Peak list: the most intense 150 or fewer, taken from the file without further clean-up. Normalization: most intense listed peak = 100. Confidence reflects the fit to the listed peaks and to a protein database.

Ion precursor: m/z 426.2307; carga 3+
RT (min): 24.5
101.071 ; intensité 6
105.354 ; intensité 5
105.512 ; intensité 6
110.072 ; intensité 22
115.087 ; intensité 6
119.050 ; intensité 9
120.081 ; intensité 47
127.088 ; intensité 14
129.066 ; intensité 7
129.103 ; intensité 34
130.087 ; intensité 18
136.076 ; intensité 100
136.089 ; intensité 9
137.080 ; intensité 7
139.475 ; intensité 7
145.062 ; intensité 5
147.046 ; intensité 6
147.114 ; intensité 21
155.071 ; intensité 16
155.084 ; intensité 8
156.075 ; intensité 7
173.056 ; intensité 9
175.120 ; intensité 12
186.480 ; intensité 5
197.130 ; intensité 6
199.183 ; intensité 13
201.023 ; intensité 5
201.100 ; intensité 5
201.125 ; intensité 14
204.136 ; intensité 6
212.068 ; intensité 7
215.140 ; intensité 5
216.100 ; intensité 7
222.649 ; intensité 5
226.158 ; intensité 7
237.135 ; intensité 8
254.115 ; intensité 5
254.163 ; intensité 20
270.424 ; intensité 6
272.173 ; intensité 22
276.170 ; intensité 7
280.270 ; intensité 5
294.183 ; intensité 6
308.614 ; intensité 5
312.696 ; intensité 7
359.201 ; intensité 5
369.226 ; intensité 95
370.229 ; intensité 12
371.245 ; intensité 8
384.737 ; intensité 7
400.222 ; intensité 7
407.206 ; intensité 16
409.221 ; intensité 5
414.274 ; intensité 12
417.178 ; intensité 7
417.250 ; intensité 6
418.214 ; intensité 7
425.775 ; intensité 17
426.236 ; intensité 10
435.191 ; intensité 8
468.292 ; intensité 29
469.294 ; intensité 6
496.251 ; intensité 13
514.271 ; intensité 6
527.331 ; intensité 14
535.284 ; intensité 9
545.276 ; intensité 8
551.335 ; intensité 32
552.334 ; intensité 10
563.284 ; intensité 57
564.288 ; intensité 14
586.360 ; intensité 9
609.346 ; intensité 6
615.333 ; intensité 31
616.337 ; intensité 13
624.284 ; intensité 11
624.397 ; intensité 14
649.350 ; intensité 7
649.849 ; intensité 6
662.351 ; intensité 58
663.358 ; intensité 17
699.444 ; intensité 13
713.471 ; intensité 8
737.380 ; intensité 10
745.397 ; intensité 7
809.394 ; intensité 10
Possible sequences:
1. KPSSYVM(+15.99)VPRP [0.99]
Precursor mass error: +4.5 ppm
Share of listed intensity explained: 47%
Bond coverage: 7 of 10
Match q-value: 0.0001
Protein match: Large ribosomal subunit protein bL17m (MRPL8, P22353)
Species: Saccharomyces cerevisiae
Observed mass: 1275.670 Da
Order not fixed by the main ion series: K1-P2, R10-P11
Annotation: 136.076 -> imm. Y; 369.226 -> y3; 662.351 -> b6; 563.284 -> b5; 551.335 -> y5-CH4SO; 615.333 -> y5; 468.292 -> y4; 272.173 -> y2; 254.163 -> y2-H2O; 663.358 -> b6+i; 564.288 -> b5+i; 616.337 -> y5+i; 370.229 -> y3+i; 809.394 -> b7; 552.334 -> y5-CH4SO+i; 435.191 -> internal PSSY; 545.276 -> b5-H2O; 226.158 -> b2; 400.222 -> b4; 137.080 -> imm. Y+i; 469.294 -> y4+i

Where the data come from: Sample source (organism): Saccharomyces cerevisiae. Sample details: material: mitochondria; genotype: wild type; method: Orbitrap Exploris 480, DDA positive mode. Cleaved with trypsin. The technique used to fragment the peptides was HCD.